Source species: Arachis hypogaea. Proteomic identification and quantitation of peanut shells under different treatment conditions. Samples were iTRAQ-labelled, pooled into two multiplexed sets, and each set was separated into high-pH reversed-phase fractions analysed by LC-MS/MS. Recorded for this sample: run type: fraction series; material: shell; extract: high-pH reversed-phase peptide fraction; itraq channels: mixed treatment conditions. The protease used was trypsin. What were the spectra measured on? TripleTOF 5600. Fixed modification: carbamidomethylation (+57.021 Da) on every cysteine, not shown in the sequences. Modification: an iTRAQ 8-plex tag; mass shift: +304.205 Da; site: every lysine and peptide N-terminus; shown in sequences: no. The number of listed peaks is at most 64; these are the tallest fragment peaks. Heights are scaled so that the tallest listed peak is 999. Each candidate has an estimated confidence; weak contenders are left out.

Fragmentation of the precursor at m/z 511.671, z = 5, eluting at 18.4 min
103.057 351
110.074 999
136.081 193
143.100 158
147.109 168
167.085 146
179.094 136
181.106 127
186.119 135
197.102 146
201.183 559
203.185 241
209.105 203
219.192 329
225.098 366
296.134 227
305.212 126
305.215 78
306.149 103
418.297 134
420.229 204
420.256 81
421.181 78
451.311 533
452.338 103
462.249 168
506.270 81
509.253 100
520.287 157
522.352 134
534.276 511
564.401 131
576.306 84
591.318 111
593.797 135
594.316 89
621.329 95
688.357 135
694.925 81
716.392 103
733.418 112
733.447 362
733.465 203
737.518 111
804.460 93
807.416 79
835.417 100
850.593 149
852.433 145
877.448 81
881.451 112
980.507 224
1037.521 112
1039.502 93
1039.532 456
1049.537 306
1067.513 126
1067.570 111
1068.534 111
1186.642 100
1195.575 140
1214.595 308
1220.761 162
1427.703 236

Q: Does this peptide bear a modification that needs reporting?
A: No.

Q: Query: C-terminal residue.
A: That is lysine (K).

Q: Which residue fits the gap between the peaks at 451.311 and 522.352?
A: With a residue mass of 71.037, alanine (A) matches the gap of 71.041.

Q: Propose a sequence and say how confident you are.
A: DREFAGSFVNVSHAPNAK (0.99)

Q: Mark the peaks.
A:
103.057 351 ?
110.074 999 imm. H
136.081 193 ?
143.100 158 ?
147.109 168 ?
167.085 146 ?
179.094 136 ?
181.106 127 ?
186.119 135 ?
197.102 146 ?
201.183 559 ?
203.185 241 ?
209.105 203 ?
219.192 329 ?
225.098 366 ?
296.134 227 int. SHA
305.212 126 intact tag
305.215 78 ?
306.149 103 ?
418.297 134 ?
420.229 204 b1
420.256 81 ?
421.181 78 ?
451.311 533 y1
452.338 103 ?
462.249 168 b5++
506.270 81 y7-NH3++
509.253 100 ?
520.287 157 ?
522.352 134 y2
534.276 511 b7++
564.401 131 ?
576.306 84 ?
591.318 111 ?
593.797 135 ?
594.316 89 ?
621.329 95 ?
688.357 135 b3-NH3
694.925 81 ?
716.392 103 ?
733.418 112 ?
733.447 362 y4
733.465 203 ?
737.518 111 ?
804.460 93 ?
807.416 79 b12++
835.417 100 b4-NH3
850.593 149 ?
852.433 145 b4
877.448 81 ?
881.451 112 ?
980.507 224 b6
1037.521 112 ?
1039.502 93 ?
1039.532 456 ?
1049.537 306 b7-H2O
1067.513 126 ?
1067.570 111 ?
1068.534 111 ?
1186.642 100 ?
1195.575 140 ?
1214.595 308 b8
1220.761 162 ?
1427.703 236 b10

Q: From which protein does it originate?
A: Tyrosinase copper-binding domain-containing protein (Ahy_B03g063277, A0A444ZWV1), residues 507 to 524; the same sequence is also encoded elsewhere (other genes: 1).

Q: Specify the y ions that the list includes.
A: y1, y2 and y4.

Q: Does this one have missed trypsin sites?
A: 1 found, after R2.